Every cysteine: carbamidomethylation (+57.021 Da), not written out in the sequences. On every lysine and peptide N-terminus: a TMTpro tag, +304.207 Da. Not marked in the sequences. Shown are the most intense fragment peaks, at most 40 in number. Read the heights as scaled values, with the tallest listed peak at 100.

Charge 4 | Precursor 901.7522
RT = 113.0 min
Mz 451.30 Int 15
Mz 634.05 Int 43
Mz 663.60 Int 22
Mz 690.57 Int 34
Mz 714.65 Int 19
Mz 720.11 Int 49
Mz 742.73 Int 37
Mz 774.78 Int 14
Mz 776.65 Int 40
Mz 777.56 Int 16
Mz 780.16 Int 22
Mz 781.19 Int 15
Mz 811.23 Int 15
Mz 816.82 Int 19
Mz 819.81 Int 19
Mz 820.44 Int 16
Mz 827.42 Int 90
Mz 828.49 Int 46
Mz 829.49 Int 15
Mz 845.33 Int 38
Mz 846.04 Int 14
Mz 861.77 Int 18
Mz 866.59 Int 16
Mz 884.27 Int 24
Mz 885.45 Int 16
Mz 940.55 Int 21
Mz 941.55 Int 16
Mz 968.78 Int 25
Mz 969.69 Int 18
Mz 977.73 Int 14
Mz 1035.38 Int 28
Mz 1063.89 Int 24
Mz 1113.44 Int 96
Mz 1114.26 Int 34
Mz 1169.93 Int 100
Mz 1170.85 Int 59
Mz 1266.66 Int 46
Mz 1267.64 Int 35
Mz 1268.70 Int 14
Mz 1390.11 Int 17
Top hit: HLTEILGEQLLSTTLDGVLPTQLPSPEELR
Estimated confidence: 90%
Elemental formula: C154[13C]7H268N38[15N]2O52; Calculated monoisotopic mass: 3602.9732 Da; Error: +1.8 ppm; Explained intensity: 61%; Cleavages seen: 11 of 29; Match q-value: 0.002; Protein: 1-phosphatidylinositol 4,5-bisphosphate phosphodiesterase delta-4 (PLCD4, Q9BRC7); Residues: 398-427; Measured neutral mass: 3602.980 Da
Annotated peaks:
  827.42 y_7
  940.55 y_8
  1266.66 y_11
  634.05 y_11(2+)
  690.57 y_12(2+)
  663.60 b_9(2+)
  720.11 b_10(2+)
  776.65 b_11(2+)
  820.44 b_12(2+)
  977.73 b_15(2+)
  1035.38 b_16(2+)
  1063.89 b_17(2+)
  1113.44 b_18(2+)
  1169.93 b_19(2+)
  968.78 b_15-18(2+)
  828.49 y_7 M+1
  941.55 y_8 M+1
  1267.64 y_11 M+1

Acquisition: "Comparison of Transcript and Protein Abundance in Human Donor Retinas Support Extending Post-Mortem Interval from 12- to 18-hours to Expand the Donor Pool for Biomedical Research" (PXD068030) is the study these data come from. Source organism: Homo sapiens. Sample details: material: retina (macular punch inferior to fovea); mixed in multiplex: post-mortem interval 12 h and 18 h, 7 donors; fraction: high pH fraction 31% acetonitrile. The digestion used trypsin. Acquisition: CID on Orbitrap Eclipse. Low-resolution MS/MS; allow 0.5 m/z on fragment masses.